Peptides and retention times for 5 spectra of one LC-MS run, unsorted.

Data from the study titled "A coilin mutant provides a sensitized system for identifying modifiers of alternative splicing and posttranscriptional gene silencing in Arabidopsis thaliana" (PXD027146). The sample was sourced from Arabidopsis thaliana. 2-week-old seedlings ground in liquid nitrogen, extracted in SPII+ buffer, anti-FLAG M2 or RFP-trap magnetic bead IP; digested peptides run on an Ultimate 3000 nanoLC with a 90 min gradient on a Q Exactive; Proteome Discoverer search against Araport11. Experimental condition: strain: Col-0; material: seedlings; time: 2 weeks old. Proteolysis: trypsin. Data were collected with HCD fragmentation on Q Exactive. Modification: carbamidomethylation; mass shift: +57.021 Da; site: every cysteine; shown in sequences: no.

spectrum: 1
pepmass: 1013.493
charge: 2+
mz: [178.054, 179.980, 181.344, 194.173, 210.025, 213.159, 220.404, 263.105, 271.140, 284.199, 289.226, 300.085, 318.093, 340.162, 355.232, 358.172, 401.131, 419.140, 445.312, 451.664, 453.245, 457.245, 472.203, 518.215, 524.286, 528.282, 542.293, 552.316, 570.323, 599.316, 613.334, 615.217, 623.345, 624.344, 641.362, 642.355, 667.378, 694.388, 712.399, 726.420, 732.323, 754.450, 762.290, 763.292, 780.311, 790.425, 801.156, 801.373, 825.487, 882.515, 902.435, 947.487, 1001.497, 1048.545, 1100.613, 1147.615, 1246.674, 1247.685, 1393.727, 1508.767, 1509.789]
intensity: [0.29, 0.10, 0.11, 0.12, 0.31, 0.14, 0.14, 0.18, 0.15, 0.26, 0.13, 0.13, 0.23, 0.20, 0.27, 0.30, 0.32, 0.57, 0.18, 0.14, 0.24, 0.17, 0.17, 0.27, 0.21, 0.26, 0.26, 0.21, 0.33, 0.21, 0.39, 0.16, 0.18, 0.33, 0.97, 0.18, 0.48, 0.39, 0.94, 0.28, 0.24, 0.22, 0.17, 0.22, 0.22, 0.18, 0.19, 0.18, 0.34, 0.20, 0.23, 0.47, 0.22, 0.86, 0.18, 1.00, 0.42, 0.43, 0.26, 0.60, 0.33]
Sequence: SDDTVDFVVTGSWGDKAVK
Estimated probability: 0.99
Fragment annotation: 300.085 -> b3-H2O, 318.093 -> b3, 401.131 -> b4-H2O, 419.140 -> b4, 445.312 -> y4, 518.215 -> b5, 615.217 -> b6-H2O, 762.290 -> b7-H2O, 780.311 -> b7, 947.487 -> y9, 1048.545 -> y10, 1147.615 -> y11, 1246.674 -> y12, 1247.685 -> y12 iso1, 1393.727 -> y13, 1508.767 -> y14
RT: 53.2 min

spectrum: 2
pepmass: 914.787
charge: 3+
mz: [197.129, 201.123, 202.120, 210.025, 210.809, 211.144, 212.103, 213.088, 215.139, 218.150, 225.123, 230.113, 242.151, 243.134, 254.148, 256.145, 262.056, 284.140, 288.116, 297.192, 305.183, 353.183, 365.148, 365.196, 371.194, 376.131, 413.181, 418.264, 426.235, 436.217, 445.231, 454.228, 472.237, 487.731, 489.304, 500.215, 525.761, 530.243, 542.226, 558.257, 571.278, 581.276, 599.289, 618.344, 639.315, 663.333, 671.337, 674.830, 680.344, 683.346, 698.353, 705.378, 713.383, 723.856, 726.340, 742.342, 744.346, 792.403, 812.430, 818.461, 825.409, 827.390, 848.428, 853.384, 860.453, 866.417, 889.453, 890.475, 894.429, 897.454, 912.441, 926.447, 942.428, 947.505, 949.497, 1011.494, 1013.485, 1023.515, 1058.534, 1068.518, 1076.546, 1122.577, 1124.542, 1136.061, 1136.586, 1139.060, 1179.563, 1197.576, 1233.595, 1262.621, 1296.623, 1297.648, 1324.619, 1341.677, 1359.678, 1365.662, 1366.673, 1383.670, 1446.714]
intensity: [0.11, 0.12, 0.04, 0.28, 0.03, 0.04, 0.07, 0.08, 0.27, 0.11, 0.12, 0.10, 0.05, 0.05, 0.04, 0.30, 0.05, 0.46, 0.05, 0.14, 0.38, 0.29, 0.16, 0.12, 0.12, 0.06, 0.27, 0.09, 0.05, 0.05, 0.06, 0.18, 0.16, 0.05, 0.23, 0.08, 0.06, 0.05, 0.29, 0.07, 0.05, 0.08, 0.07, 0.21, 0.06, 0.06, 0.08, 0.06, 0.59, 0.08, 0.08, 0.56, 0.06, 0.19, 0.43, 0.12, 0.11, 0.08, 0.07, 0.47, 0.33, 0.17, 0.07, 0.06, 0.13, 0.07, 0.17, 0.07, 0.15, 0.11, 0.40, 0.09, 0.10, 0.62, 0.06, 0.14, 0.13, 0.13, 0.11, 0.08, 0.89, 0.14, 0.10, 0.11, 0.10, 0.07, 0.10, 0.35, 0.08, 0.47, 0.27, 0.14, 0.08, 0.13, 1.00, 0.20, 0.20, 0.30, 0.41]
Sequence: ELQTPAKENGEVSPWEELSEALSAK
Estimated probability: 0.99
Fragment annotation: 201.123 -> y2-NH3, 202.120 -> internal QT-CO, 212.103 -> internal QT-H2O, 215.139 -> a2, 218.150 -> y2, 225.123 -> b2-H2O, 230.113 -> internal QT, 242.151 -> internal LQ, 243.134 -> b2, 256.145 -> internal PW-CO, 284.140 -> internal PW, 288.116 -> internal SEA, 297.192 -> internal PAK, 305.183 -> y3, 353.183 -> b3-H2O, 371.194 -> b3, 413.181 -> internal PWE, 418.264 -> y4, 426.235 -> internal PAKE, 454.228 -> b4-H2O, 472.237 -> b4, 489.304 -> y5, 500.215 -> internal SPWE, 525.761 -> b10-H2O++, 542.226 -> internal PWEE, 558.257 -> internal WEEL, 599.289 -> b11++, 618.344 -> y6, 671.337 -> y12-H2O++, 680.344 -> y12++, 683.346 -> b13-H2O++, 705.378 -> y7, 723.856 -> y13++, 742.342 -> internal PWEELS, 818.461 -> y8, 866.417 -> y16++, 897.454 -> b8, 947.505 -> y9, 1011.494 -> b9, 1058.534 -> y10-H2O, 1068.518 -> b10, 1076.546 -> y10, 1136.061 -> y21++, 1179.563 -> b11-H2O, 1197.576 -> b11, 1262.621 -> y11, 1296.623 -> b12, 1341.677 -> y12-H2O, 1359.678 -> y12, 1365.662 -> b13-H2O, 1366.673 -> b13-H2O iso1, 1383.670 -> b13, 1446.714 -> y13
RT: 67.8 min

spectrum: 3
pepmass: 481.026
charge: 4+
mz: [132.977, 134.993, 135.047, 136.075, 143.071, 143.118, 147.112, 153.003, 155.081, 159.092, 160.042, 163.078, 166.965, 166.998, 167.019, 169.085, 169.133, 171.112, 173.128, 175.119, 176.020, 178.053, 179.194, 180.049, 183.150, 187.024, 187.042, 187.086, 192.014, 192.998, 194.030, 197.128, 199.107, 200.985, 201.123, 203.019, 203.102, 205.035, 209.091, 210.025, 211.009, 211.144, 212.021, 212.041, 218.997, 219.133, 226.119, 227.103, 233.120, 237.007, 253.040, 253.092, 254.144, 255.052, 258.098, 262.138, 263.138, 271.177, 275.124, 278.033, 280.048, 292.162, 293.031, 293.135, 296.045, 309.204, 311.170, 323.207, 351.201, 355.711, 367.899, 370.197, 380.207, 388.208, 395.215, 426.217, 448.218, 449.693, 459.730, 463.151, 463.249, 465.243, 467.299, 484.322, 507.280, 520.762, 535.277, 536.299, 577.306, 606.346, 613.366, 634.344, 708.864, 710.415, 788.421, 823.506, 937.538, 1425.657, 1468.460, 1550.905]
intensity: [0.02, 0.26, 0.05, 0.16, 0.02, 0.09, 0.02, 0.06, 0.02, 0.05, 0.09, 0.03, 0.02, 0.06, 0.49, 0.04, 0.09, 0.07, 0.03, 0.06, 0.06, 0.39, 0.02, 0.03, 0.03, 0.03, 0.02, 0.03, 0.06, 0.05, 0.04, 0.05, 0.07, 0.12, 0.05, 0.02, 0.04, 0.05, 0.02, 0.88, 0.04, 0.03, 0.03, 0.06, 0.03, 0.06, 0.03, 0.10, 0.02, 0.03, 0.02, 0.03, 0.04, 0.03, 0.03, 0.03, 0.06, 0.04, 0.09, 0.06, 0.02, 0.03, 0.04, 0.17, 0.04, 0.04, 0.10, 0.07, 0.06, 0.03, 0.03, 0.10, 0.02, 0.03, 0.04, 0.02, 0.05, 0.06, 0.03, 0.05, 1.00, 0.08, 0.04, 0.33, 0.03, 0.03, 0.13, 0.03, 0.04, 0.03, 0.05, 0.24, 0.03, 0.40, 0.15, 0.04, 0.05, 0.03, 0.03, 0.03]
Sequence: HHLFVPGPVNIPEPVIR
Estimated probability: 0.99
Fragment annotation: 175.119 -> y1, 271.177 -> y2-NH3, 275.124 -> b2, 311.170 -> internal PVN, 351.201 -> internal VPGP, 355.711 -> y6++, 370.197 -> b3-H2O, 388.208 -> b3, 465.243 -> internal PGPVN, 467.299 -> y4-NH3, 484.322 -> y4, 507.280 -> a4, 535.277 -> b4, 606.346 -> a5, 613.366 -> y5, 634.344 -> b5, 710.415 -> y6, 788.421 -> b7, 823.506 -> y7, 937.538 -> y8
RT: 53.7 min

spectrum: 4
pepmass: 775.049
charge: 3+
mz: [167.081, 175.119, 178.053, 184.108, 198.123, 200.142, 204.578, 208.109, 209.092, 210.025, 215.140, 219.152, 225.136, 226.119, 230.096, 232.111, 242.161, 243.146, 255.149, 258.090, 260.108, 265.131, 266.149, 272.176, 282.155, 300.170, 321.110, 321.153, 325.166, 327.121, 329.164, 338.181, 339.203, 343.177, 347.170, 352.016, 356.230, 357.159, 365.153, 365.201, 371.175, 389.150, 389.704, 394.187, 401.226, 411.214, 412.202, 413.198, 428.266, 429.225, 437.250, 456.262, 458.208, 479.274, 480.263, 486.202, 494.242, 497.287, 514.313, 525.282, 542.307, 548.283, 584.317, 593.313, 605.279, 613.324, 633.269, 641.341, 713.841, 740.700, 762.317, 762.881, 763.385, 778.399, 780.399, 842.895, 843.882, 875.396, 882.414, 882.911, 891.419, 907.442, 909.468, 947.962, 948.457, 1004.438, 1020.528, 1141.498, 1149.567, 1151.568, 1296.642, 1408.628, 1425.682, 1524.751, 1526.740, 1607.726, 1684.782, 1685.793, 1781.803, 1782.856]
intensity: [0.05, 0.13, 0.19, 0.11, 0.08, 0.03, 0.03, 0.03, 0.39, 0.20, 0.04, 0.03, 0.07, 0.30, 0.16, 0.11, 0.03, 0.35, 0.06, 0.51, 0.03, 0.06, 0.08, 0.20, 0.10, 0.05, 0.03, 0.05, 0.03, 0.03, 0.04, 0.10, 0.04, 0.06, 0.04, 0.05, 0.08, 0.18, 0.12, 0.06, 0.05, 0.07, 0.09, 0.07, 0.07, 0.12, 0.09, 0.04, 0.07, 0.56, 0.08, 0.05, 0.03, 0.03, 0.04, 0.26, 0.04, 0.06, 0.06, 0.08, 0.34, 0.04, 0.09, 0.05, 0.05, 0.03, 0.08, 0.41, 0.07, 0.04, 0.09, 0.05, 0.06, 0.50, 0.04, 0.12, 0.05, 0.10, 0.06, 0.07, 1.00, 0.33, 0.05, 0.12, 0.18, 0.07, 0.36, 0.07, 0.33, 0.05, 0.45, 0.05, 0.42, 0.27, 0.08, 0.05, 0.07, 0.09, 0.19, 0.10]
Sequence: NKWIPCVEFELEHGFVYR
Estimated probability: 0.99
Fragment annotation: 175.119 -> y1, 225.136 -> b2-H2O, 226.119 -> b2-NH3, 230.096 -> internal PC-CO, 232.111 -> internal CV-CO, 243.146 -> b2, 258.090 -> internal PC, 260.108 -> internal CV, 272.176 -> internal WI-CO, 300.170 -> internal WI, 321.153 -> y2-NH3, 338.181 -> y2, 357.159 -> internal PCV, 371.175 -> internal IPC, 389.150 -> internal CVE, 389.704 -> y6++, 401.226 -> a3, 411.214 -> b3-H2O, 412.202 -> b3-NH3, 428.266 -> internal KWI, 429.225 -> b3, 437.250 -> y3, 486.202 -> internal PCVE, 514.313 -> a4, 525.282 -> b4-NH3, 542.307 -> b4, 584.317 -> y4, 633.269 -> internal PCVEF, 641.341 -> y5, 762.317 -> internal PCVEFE, 762.881 -> y12++, 763.385 -> y12++ iso1, 778.399 -> y6, 842.895 -> y13++, 882.414 -> y14-H2O++, 882.911 -> y14-NH3++, 891.419 -> y14++, 907.442 -> y7, 947.962 -> y15++, 948.457 -> y15++ iso1, 1020.528 -> y8, 1149.567 -> y9, 1296.642 -> y10, 1425.682 -> y11, 1524.751 -> y12, 1684.782 -> y13, 1685.793 -> y13 iso1
RT: 63.3 min

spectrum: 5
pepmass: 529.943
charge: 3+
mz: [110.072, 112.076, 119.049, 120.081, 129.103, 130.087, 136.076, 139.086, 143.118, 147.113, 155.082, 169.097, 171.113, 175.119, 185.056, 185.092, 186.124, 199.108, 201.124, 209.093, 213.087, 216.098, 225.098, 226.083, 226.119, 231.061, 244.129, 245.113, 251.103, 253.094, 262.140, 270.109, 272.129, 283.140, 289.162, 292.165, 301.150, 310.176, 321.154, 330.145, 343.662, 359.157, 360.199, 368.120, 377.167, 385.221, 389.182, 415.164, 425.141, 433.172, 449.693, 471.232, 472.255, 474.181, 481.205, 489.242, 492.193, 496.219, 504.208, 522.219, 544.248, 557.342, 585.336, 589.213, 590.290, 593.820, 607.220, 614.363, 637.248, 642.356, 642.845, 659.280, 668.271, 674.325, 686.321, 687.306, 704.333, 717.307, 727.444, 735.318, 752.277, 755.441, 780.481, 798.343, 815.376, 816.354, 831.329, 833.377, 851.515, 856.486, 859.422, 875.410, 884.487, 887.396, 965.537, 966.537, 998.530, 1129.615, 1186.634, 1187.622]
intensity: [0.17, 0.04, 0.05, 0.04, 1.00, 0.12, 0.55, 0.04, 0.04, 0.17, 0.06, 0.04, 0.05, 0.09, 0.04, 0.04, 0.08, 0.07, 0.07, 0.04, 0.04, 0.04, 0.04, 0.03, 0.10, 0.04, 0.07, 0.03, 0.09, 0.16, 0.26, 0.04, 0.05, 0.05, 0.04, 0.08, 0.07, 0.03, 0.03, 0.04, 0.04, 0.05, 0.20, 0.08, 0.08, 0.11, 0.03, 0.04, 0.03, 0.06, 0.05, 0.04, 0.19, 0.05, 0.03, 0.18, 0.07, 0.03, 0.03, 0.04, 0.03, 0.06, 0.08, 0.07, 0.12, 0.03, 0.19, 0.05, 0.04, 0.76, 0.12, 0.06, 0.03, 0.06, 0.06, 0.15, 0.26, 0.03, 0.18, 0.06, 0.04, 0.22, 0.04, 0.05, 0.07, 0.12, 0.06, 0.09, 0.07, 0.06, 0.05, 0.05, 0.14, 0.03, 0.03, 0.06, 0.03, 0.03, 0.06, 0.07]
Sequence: RLDSIGLENTEANR
Estimated probability: 0.99
Fragment annotation: 175.119 -> y1, 289.162 -> y2, 343.662 -> y6-H2O++, 360.199 -> y3, 385.221 -> b3, 471.232 -> y4-H2O, 472.255 -> b4, 474.181 -> internal ENTE, 489.242 -> y4, 557.342 -> a5, 585.336 -> b5, 590.290 -> y5, 614.363 -> a6, 642.356 -> b6, 686.321 -> y6-H2O, 687.306 -> y6-NH3, 704.333 -> y6, 727.444 -> a7, 755.441 -> b7, 816.354 -> y7-NH3, 833.377 -> y7, 856.486 -> a8, 884.487 -> b8, 998.530 -> b9
RT: 32.1 min